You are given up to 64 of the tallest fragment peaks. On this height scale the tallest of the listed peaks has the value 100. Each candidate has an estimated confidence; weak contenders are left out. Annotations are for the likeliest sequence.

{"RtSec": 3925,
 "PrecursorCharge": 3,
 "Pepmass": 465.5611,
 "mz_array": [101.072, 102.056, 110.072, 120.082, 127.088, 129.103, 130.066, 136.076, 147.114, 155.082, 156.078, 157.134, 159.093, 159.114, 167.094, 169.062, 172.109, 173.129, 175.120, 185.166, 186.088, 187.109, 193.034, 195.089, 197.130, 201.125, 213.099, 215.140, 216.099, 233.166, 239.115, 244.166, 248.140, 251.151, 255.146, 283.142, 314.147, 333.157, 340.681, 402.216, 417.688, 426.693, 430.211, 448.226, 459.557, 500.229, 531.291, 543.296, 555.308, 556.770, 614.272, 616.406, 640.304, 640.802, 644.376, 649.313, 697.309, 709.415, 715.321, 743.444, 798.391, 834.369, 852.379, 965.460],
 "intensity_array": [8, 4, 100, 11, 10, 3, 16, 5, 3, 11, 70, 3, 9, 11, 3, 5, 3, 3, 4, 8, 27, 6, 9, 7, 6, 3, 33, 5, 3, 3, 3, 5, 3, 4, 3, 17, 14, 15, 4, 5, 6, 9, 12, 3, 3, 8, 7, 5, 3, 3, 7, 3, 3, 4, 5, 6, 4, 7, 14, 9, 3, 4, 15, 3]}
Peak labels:
ion	m/z
y1 +H	156.078
y2 +G	213.099
y3 +T	314.147
y4 +W	500.229
y5 +N	614.272
y6 +T	715.321
y7 +H	852.379
y7^2+	426.693
y8 +I	965.460
y9^2+ +F	556.770
y11^2+ +GQ	649.313
b2 +PG	155.082
b3 +Q	283.142
b4 +F	430.211
b5 +I	543.296
b6^2+ +H	340.681
b8^2+ +TN	448.226
y2-H2O	195.089
y6-H2O	697.309
y7-H2O	834.369
y7-H2O^2+	417.688
y11-H2O^2+	640.304
y11-NH3^2+	640.802
a2	127.088
a3	255.146
a4	402.216
p-H2O^3+	459.557
internal-GQ	186.088
internal-TN	216.099
internal-HT	239.115
internal-IH	251.151
internal-GQF	333.157
Q immonium	101.072
H immonium	110.072
F immonium	120.082
W immonium	159.093
Candidate: PGQFIHTNWTGH (99%)
PTMs: none
Chemical formula: C64H87N19O17
Calculated mass: 1393.6527 Da
Matched intensity: 76%
Backbone bonds with an ion: 11 of 11
From protein: 6-phosphogluconate dehydrogenase, decarboxylating (PGD, P52209)
Protein positions: 461-472
Protein's organism: Homo sapiens
Measured neutral mass: 1393.661 Da

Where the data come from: The sample under study is from Homo sapiens. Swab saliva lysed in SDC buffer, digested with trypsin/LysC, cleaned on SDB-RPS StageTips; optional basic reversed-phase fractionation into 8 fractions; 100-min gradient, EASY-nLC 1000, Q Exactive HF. Sample details: material: saliva; clinical group: healthy; fraction: 3. Peptide fragmentation: HCD.